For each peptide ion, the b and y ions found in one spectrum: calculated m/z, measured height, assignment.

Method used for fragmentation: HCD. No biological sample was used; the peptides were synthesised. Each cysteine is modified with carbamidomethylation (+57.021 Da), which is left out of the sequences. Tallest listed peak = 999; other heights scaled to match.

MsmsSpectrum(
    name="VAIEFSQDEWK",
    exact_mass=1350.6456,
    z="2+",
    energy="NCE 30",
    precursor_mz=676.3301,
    ions=[(147.113,134,"y1"),(171.113,713,"b2"),(284.197,273,"b3"),(333.192,239,"y2"),(396.680,12,"y6²⁺"),(413.239,153,"b4"),(462.235,118,"y3"),(470.214,34,"y7²⁺"),(534.735,13,"y8²⁺"),(560.308,19,"b5"),(577.262,148,"y4"),(591.277,67,"y9²⁺"),(705.320,121,"y5"),(792.352,567,"y6"),(939.421,999,"y7"),(1068.463,840,"y8"),(1181.547,352,"y9"),(1252.584,152,"y10")]
)

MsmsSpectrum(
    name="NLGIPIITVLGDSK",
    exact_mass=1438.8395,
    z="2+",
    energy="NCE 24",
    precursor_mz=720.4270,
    ions=[(147.113,1,"y1"),(228.134,295,"b2"),(234.145,7,"y2"),(285.156,633,"b3"),(349.172,2,"y3"),(398.240,273,"b4"),(406.193,11,"y4"),(495.293,4,"b5"),(519.277,18,"y5"),(521.811,87,"y10²⁺"),(578.353,11,"y11²⁺"),(606.864,7,"y12²⁺"),(608.377,4,"b6"),(618.346,7,"y6"),(663.406,2,"y13²⁺"),(719.393,23,"y7"),(721.461,3,"b7"),(822.508,1,"b8"),(832.477,20,"y8"),(921.577,1,"b9"),(945.562,9,"y9"),(1034.661,2,"b10"),(1042.614,999,"y10"),(1091.682,1,"b11"),(1155.698,17,"y11"),(1206.709,1,"b12"),(1212.720,108,"y12")]
)

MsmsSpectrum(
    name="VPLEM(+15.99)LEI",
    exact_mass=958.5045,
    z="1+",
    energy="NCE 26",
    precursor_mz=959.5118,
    ions=[(197.128,55,"b2"),(310.213,35,"b3"),(374.229,26,"y3"),(439.255,239,"b4"),(521.264,87,"y4"),(586.291,472,"b5"),(650.307,60,"y5"),(699.375,701,"b6"),(763.391,34,"y6"),(828.417,999,"b7"),(860.443,367,"y7")]
)

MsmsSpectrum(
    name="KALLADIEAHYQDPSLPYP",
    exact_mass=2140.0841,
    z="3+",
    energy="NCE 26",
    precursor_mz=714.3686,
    ions=[(116.071,618,"y1"),(279.134,88,"y2"),(376.187,241,"y3"),(576.303,36,"y5"),(612.372,37,"b6"),(673.356,43,"y6"),(677.362,79,"b12²⁺"),(734.875,268,"b13²⁺"),(783.402,51,"b14²⁺"),(826.918,398,"b15²⁺"),(883.460,999,"b16²⁺"),(931.986,112,"b17²⁺"),(1013.518,314,"b18²⁺")]
)

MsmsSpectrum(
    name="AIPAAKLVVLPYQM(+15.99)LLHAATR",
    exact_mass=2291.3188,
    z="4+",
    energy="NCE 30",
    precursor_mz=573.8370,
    ions=[(175.119,31,"y1"),(185.128,118,"b2"),(418.241,74,"y4"),(439.564,363,"y11³⁺"),(477.259,41,"y12³⁺"),(528.785,54,"y9²⁺"),(555.300,104,"y5"),(610.316,110,"y10²⁺"),(658.843,999,"y11²⁺"),(668.384,50,"y6"),(703.406,406,"y19³⁺"),(715.385,101,"y12²⁺"),(764.503,39,"b8"),(764.919,72,"y13²⁺"),(781.468,26,"y7"),(814.453,69,"y14²⁺"),(863.571,104,"b9"),(870.995,34,"y15²⁺"),(928.503,27,"y8"),(976.655,34,"b10"),(1056.562,40,"y9")]
)

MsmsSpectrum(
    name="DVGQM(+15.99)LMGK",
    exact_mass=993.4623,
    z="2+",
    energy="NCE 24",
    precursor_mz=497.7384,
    ions=[(147.113,28,"y1"),(204.134,167,"y2"),(215.103,316,"b2"),(272.124,23,"b3"),(335.175,67,"y3"),(362.180,13,"y6²⁺"),(390.691,159,"y7²⁺"),(400.183,17,"b4"),(440.225,51,"y8²⁺"),(448.259,34,"y4"),(547.218,12,"b5"),(595.294,101,"y5"),(660.302,30,"b6"),(723.353,46,"y6"),(780.374,999,"y7"),(791.343,33,"b7"),(848.364,4,"b8")]
)

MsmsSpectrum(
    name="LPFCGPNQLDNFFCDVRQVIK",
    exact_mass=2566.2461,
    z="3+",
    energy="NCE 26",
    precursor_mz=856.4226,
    ions=[(147.113,192,"y1"),(211.144,242,"b2"),(260.197,137,"y2"),(358.213,148,"b3"),(371.750,134,"y6²⁺"),(487.324,21,"y4"),(509.279,26,"y8²⁺"),(518.243,170,"b4"),(575.265,90,"b5"),(582.813,58,"y9²⁺"),(643.425,45,"y5"),(656.348,59,"y10²⁺"),(713.369,256,"y11²⁺"),(742.493,50,"y6"),(770.882,81,"y12²⁺"),(786.360,365,"b7"),(827.424,134,"y13²⁺"),(857.520,40,"y7"),(891.454,53,"y14²⁺"),(914.419,110,"b8"),(948.475,39,"y15²⁺"),(997.002,356,"y16²⁺"),(1017.551,113,"y8"),(1025.512,999,"y17²⁺"),(1027.503,57,"b9"),(1040.972,24,"b17²⁺"),(1105.001,90,"b18²⁺"),(1105.528,714,"y18²⁺"),(1142.530,89,"b10"),(1154.536,284,"b19²⁺"),(1164.619,97,"y9"),(1179.062,625,"y19²⁺"),(1211.078,160,"b20²⁺"),(1227.588,81,"y20²⁺"),(1256.573,72,"b11"),(1403.641,42,"b12"),(1425.731,58,"y11"),(1540.758,41,"y12"),(1550.710,19,"b13"),(1653.842,18,"y13"),(1825.767,27,"b15")]
)

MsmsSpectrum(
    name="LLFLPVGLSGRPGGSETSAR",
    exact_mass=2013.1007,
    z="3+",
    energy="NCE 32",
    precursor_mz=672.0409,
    ions=[(175.119,16,"y1"),(227.175,189,"b2"),(333.188,6,"y3"),(374.244,142,"b3"),(431.207,4,"y9²⁺"),(434.236,15,"y4"),(487.328,9,"b4"),(537.768,8,"y11²⁺"),(581.284,33,"y12²⁺"),(637.826,20,"y13²⁺"),(666.337,139,"y14²⁺"),(715.871,62,"y15²⁺"),(764.397,999,"y16²⁺"),(820.939,119,"y17²⁺"),(861.406,24,"y9"),(894.474,314,"y18²⁺"),(951.016,20,"y19²⁺")]
)

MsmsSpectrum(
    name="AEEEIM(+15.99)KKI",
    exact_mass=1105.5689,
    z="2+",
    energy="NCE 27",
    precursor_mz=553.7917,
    ions=[(132.102,54,"y1"),(201.087,999,"b2"),(260.197,177,"y2"),(330.130,195,"b3"),(388.292,125,"y3"),(389.231,61,"y6²⁺"),(453.752,641,"y7²⁺"),(459.172,190,"b4"),(488.244,306,"b8²⁺"),(518.273,362,"y8²⁺"),(535.327,208,"y4"),(572.256,93,"b5"),(648.411,222,"y5"),(719.292,75,"b6"),(777.454,297,"y6"),(847.387,55,"b7"),(906.496,678,"y7"),(975.482,53,"b8"),(1035.539,28,"y8")]
)